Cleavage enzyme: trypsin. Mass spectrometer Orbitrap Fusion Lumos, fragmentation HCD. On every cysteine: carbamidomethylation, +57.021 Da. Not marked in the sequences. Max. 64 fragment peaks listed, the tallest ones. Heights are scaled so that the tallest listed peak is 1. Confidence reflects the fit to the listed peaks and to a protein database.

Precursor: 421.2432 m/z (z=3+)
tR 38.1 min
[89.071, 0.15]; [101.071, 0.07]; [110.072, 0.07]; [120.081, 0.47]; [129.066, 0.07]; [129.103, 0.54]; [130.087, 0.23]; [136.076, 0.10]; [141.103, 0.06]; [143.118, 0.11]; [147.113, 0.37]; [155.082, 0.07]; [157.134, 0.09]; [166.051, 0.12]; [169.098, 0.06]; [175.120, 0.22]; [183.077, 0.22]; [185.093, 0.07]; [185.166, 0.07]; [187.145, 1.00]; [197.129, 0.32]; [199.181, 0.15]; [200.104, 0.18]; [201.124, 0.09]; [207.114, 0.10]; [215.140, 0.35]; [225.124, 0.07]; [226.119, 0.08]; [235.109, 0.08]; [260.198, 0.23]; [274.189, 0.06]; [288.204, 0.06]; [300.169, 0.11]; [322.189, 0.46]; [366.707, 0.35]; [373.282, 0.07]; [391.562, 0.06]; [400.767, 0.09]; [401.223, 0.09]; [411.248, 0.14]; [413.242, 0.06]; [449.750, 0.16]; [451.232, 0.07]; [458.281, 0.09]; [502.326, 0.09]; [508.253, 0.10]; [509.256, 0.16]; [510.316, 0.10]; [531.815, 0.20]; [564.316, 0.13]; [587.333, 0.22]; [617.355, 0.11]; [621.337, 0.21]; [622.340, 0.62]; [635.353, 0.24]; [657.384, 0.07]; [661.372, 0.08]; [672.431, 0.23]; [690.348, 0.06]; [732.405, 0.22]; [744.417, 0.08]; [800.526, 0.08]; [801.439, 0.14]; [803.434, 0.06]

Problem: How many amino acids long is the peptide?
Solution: 11 amino acid residues.

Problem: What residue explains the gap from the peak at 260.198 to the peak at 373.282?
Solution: For a gap of 113.084, the match is leucine or isoleucine (L/I), with residue mass 113.084.

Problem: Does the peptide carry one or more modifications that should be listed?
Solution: Negative.

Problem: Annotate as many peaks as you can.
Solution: y1 at 147.113 | y2 at 260.198 | y3 at 373.282 | y3²⁺ at 187.145 | y4 at 502.326 | y6 at 672.431 | y7 at 800.526 | y7²⁺ at 400.767 | y8²⁺ at 458.281 | y9²⁺ at 531.815 | b2 at 200.104 | y1-H2O at 129.103 | y1-NH3 at 130.087 | y10-NH3²⁺ at 587.333 | b2-NH3 at 183.077 | int. GLEI at 413.242 | imm(Q) at 101.071 | imm(F) at 120.081

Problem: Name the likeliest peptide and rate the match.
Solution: AQFDKGLEILK
Confidence: almost certain
Other candidates: none found

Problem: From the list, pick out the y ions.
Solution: y1, y2, y3, y4, y6, y7, y8 and y9.

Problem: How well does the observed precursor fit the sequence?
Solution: With a calculated m/z of 421.2432, the error comes to 0.0 ppm.